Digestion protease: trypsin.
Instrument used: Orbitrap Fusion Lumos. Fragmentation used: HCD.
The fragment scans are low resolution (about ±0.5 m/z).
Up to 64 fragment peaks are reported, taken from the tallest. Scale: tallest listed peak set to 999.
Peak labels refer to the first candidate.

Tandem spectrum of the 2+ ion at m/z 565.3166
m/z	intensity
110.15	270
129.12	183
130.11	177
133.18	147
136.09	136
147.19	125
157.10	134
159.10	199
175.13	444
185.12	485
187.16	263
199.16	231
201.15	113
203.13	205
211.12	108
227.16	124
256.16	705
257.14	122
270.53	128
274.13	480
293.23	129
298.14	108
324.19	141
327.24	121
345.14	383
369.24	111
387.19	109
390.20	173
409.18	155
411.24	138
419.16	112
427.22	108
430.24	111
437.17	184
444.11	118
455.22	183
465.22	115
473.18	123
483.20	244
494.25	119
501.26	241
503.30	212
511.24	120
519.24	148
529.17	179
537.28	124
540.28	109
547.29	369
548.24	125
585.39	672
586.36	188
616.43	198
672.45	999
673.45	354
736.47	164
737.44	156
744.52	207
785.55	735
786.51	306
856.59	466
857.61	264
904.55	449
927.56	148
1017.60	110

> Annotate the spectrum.
157.10: y1-18
175.13: y1 or a2
185.12: b2-18
203.13: b2
256.16: b3-18
274.13: b3
293.23: y5^2+
327.24: b4-18
345.14: b4
430.24: a5
585.39: y5
586.36: y5 iso1
672.45: y6
673.45: y6 iso1
785.55: y7
786.51: y7 iso1
856.59: y8
857.61: y8 iso1
927.56: y9

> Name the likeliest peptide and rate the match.
DSAALSPLISR
Confidence in the match: 99%